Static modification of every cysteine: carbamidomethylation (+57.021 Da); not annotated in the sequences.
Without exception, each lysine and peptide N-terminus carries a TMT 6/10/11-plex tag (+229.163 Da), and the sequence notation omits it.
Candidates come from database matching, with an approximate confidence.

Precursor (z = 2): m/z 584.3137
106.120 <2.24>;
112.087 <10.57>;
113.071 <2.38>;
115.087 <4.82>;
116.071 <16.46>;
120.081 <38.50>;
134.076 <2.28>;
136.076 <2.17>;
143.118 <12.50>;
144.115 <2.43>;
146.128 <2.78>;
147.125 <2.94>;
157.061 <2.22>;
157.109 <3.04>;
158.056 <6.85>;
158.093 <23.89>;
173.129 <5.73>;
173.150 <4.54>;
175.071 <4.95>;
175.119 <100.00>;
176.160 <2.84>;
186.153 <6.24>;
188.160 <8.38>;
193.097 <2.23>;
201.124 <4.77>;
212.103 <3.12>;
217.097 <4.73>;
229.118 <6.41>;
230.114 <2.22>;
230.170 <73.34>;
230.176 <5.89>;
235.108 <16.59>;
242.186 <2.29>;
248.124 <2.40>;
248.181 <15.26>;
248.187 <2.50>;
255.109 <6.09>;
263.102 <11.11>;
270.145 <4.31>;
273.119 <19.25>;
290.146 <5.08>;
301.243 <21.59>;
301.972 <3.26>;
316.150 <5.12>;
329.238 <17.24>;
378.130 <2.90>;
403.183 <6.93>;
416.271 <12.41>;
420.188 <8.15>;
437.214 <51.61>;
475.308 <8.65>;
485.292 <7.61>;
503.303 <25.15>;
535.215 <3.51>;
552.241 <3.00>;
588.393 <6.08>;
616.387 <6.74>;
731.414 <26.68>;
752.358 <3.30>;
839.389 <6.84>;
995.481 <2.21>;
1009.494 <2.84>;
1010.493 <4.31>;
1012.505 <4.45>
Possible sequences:
#1 VSSIDFDR (99%)
Modified residues: only the fixed ones | Chemical formula: C48[13C]4H83N12[15N]O17 | Theoretical neutral mass: 1166.6134 Da | Error: -0.5 ppm | Explained intensity: 79% | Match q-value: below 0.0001 | Protein: TIM2 protein (timeout, Q9NAX2) | Residues: 301-308 | Stretches of unproven order: none
Assignments:
y1: 175.119
y2: 290.146
y3: 437.214
y4: 552.241
y6: 752.358
y7: 839.389
b1: 329.238
b2: 416.271
b3: 503.303
b4: 616.387
b5: 731.414
y1-H2O: 157.109
y1-NH3: 158.093
y2-NH3: 273.119
y3-NH3: 420.188
y4-NH3: 535.215
b3-H2O: 485.292
a1: 301.243
a3: 475.308
a4: 588.393
int SS-H2O: 157.061
int SI-CO: 173.129
int SS: 175.071
int SI: 201.124
int ID: 229.118
int DF-CO: 235.108
int DF: 263.102
int SID: 316.150
int DFD: 378.130
int SSID: 403.183
imm(R-NH3): 112.087
imm(F): 120.081
whole tag: 230.170

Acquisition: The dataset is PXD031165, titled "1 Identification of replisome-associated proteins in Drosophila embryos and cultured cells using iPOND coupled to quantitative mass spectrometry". Sampled organism(s): Drosophila melanogaster. Sample conditions: material: whole embryos; time: 3-5 h after egg laying (post-MZT); extract: iPOND streptavidin pull-down of EdU-labelled nascent chromatin; multiplexed conditions: EdU pulse and thymidine chase replicates. Digestion: trypsin. The technique used to fragment the peptides was HCD.